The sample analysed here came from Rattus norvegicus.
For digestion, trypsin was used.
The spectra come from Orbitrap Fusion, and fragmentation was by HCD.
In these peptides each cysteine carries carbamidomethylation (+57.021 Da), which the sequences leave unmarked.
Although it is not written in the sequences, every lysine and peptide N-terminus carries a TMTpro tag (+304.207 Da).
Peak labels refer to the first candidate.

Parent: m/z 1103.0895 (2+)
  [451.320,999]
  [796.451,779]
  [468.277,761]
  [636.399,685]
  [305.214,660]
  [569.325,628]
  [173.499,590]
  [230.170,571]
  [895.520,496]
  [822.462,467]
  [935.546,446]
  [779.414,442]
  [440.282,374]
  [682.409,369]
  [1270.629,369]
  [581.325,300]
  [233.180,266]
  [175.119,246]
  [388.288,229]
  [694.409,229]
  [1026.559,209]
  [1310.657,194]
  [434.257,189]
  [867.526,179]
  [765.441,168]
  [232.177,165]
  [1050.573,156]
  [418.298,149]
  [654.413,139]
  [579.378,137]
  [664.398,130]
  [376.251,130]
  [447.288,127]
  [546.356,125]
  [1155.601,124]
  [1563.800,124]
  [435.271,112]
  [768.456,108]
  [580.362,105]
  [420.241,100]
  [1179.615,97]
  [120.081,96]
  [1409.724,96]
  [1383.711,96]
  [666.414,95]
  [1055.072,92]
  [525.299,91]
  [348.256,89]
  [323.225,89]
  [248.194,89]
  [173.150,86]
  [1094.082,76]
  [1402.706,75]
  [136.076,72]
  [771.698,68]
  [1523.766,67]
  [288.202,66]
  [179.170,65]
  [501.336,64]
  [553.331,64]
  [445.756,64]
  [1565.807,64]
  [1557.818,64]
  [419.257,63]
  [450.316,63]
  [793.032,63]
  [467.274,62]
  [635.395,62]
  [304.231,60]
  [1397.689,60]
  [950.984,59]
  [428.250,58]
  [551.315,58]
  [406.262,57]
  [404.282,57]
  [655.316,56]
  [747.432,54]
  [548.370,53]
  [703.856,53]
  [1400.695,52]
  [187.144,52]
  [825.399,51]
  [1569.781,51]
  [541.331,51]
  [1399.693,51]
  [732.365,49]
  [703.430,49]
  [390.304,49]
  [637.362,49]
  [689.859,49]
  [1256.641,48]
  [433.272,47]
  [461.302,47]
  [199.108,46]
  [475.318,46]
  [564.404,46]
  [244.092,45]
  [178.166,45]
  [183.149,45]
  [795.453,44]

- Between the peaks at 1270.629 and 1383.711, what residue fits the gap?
  The peaks are 113.082 apart, matching leucine or isoleucine (L/I) with residue mass 113.084.

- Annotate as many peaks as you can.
  136.076 Imm-Y
244.092 internal GEG
305.214 intact tag
428.250 internal TLNV
440.282 a1
451.320 y1
468.277 b1
541.331 a2
551.315 b2-H2O
569.325 b2
579.378 y2
636.399 y3
654.413 a3
664.398 b3-H2O
682.409 b3
747.432 y4-H2O
765.441 y4
768.456 a4
796.451 b4
822.462 y5
867.526 a5
895.520 b5
935.546 y6
1026.559 b6
1050.573 y7
1094.082 parent-H2O++
1155.601 b7
1179.615 y8
1270.629 b8
1310.657 y9
1383.711 b9
1409.724 y10
1523.766 y11
1569.781 b11

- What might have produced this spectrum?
  YTLNVMEDLGEGQK 0.99

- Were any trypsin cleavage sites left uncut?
  No missed cleavages.

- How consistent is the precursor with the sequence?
  Expected m/z 1103.0895; deviation 0.0 ppm.